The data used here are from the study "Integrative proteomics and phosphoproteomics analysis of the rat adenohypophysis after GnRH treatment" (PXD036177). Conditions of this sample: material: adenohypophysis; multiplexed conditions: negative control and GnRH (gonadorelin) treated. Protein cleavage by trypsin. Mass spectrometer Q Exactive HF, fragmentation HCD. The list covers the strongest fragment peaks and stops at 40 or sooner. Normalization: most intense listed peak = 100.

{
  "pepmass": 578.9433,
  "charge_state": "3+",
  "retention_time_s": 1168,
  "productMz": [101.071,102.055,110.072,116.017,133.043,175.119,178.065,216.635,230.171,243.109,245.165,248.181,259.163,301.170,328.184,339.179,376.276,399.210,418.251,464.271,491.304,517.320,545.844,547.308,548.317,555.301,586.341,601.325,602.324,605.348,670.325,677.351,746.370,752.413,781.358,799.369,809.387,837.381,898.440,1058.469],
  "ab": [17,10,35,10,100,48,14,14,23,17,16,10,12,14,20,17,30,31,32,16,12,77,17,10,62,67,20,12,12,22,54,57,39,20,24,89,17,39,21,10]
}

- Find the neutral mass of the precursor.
  Taking the proton mass 1.00728 off the m/z and then multiplying by 3 gives 1733.808 Da.

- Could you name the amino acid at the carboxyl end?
  R, arginine.

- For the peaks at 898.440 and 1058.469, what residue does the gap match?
  Observed difference: 160.029. Matching residue: cysteine (C) with carbamidomethylation. Residue mass: 160.031.

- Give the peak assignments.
  y1 +R (175.119); y3 +SH (399.210); y5 +GV (555.301); y6 +D (670.325); y7 +E (799.369); y8 +V (898.440); y9 +C[Carbamidomethyl] (1058.469); b2 +[TMT6plex]-TS (418.251); b3 +V (517.320); b4 +C[Carbamidomethyl] (677.351); b5 +C[Carbamidomethyl] (837.381); y7-H2O (781.358); a5 (809.387); Imm-E (102.055); Imm-H (110.072); Imm-C(cam) (133.043); tag ion (230.171)

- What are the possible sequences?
  [TMT6plex]-TSVC[Carbamidomethyl]C[Carbamidomethyl]VEDGVSHR
Chance of being right: 99%

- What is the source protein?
  Actin related protein 8 (Actr8, A0ABK0LPE7), residues 381 to 393.

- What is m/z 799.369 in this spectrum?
  Ion: y7. m/z: 799.369. Corresponds to the last 7 residues (EDGVSHR), charge 1+.